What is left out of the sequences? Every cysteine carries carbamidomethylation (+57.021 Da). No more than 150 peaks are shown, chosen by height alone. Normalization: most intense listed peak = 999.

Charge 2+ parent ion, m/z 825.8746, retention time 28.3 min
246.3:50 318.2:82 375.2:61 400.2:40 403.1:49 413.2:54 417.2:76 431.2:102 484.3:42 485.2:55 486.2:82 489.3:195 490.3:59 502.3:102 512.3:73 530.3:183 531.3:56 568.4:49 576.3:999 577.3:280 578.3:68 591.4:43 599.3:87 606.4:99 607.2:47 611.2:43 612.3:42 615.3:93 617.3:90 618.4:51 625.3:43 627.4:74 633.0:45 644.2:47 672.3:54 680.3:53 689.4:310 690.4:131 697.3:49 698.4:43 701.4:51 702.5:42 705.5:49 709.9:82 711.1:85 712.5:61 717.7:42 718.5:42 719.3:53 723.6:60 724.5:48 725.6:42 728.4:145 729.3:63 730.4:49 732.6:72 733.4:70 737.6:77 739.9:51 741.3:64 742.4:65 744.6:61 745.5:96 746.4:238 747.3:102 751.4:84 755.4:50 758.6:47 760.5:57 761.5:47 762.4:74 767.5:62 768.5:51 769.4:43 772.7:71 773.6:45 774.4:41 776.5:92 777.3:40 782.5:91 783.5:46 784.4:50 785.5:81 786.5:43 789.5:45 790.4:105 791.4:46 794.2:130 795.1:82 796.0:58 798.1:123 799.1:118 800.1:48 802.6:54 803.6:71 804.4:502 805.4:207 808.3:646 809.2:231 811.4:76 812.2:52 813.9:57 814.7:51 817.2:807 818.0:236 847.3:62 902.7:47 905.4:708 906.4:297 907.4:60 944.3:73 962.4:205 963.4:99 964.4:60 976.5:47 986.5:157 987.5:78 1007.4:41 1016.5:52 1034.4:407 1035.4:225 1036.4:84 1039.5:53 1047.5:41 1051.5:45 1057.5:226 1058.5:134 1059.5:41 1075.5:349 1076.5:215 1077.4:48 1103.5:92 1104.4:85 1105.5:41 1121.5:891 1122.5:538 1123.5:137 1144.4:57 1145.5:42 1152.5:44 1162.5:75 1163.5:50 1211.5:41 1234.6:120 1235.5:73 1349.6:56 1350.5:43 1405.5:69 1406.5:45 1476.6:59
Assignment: VSDDLSETDISNEAR 0.99
PTMs: none
Precursor mass error: -2.1 ppm
Bonds covered: 13 of 14
Neutral mass: 1649.735 Da
Cleavage: one end was not made by the enzyme
Order not shown by the fragments: S2-D3
Annotated peaks: y(2) at 246.3, y(3) at 375.2, y(4) at 489.3, y(5) at 576.3, y(6) at 689.4, y(7) at 804.4, y(8) at 905.4, y(9) at 1034.4, y(10) at 1121.5, y(11) at 1234.6, y(12) at 1349.6, y(14) 2+ at 776.5, b(4) at 417.2, b(5) at 530.3, b(6) at 617.3, b(7) at 746.4, b(8) at 847.3, b(9) at 962.4, b(10) at 1075.5, b(11) at 1162.5, b(13) at 1405.5, b(14) at 1476.6, y(9)-H2O at 1016.5, y(10)-H2O at 1103.5, b(5)-H2O at 512.3, b(6)-H2O at 599.3, b(7)-H2O at 728.4, b(9)-H2O at 944.3, b(10)-H2O at 1057.5, b(11)-H2O at 1144.4, a(5) at 502.3, p-H2O 2+ at 817.2, y(4) isotope at 490.3, b(5) isotope at 531.3, y(5) isotope at 577.3, y(6) isotope at 690.4, b(7)-H2O isotope at 729.3, b(7) isotope at 747.3, y(7) isotope at 805.4, y(8) isotope at 906.4, b(9) isotope at 963.4, y(9) isotope at 1035.4, b(10)-H2O isotope at 1058.5, b(10) isotope at 1076.5, y(10) isotope at 1122.5, b(11)-H2O isotope at 1145.5, b(11) isotope at 1163.5, y(11) isotope at 1235.5, y(12) isotope at 1350.5, b(13) isotope at 1406.5

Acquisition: Recorded for this sample: run type: standard; material: synthetic tryptic peptide pool. Fragmentation was carried out by CID, with Orbitrap Fusion ETD as the instrument. Fragments were measured at unit resolution, so match them within 0.5 m/z. The peptides are synthetic standards.